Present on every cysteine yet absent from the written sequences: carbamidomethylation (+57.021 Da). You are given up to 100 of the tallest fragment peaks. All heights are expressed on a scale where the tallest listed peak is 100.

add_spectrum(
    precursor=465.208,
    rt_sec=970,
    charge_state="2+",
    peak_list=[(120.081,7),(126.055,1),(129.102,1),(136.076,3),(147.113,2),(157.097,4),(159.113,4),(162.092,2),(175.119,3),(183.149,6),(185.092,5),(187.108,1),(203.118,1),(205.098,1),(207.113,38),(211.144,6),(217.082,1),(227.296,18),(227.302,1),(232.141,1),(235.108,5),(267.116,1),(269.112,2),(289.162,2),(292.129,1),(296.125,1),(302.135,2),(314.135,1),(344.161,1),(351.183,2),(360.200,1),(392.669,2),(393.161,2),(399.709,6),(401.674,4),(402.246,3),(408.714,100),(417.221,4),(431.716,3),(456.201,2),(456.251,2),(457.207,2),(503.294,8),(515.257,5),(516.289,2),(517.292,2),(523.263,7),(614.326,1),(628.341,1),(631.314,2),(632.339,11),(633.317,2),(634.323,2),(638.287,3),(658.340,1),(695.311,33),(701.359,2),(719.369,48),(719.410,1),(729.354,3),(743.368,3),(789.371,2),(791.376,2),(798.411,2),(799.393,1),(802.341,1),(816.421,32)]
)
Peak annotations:
immonium F	120.081
immonium Y	136.076
y1	175.119
a2	207.113
y2	232.141
b2	235.108
b3	292.129
y3	360.200
precursor-H2O²⁺	456.201
y4	523.263
y5	638.287
y6	695.311
Candidate peptides: {"SFGDYQGR": "confident, 99%"}
Mods: none | Molecular formula: C40H56N12O14 | Monoisotopic mass: 928.4039 Da | Intensity explained: 24% | Bond coverage: 6 of 7 | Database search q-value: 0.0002 | Source protein: Hyaluronan and proteoglycan link protein 3 (HAPLN3, Q96S86) | Protein positions: 111-118 | Order not shown by the fragments: S1-F2
Likely also present: IPSETLNR (2+, m/z 465.26): b2 211.144, y2 289.162, y3 402.246, y4 503.294, y5 632.339, y6 719.369, y7 816.421

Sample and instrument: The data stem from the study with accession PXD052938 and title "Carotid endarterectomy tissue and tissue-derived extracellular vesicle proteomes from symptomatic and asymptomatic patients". The sample derives from Homo sapiens. Enzymatic digestion was performed using trypsin. For these measurements the instrument was Orbitrap Exploris 480 and fragmentation was done by HCD.